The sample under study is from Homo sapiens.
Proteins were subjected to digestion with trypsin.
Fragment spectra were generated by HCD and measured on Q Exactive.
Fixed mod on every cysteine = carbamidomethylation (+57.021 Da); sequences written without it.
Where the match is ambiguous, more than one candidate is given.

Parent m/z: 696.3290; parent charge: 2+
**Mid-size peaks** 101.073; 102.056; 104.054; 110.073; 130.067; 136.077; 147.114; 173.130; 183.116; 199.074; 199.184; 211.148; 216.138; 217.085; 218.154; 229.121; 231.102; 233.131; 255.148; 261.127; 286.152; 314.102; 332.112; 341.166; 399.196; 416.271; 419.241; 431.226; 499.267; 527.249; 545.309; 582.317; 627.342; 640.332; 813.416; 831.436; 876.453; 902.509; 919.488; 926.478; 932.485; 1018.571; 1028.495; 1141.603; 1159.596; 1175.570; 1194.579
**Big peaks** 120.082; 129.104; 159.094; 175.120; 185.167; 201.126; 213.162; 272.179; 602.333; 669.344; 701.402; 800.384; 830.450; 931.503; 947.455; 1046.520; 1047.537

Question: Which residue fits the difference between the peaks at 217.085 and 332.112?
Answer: That is a gap of 115.027, so it matches aspartate (D) (residue mass 115.027).

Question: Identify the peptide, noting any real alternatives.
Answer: ESDLFMSYFPR [99%]

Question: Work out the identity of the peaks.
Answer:
175.120 y1
272.179 y2
419.241 y3
582.317 y4
669.344 y5
800.384 y6
947.455 y7
1175.570 y9
217.085 b2
332.112 b3
255.148 y2-NH3
199.074 b2-H2O
314.102 b3-H2O
102.056 a1
104.054 Imm-M
120.082 Imm-F
136.077 Imm-Y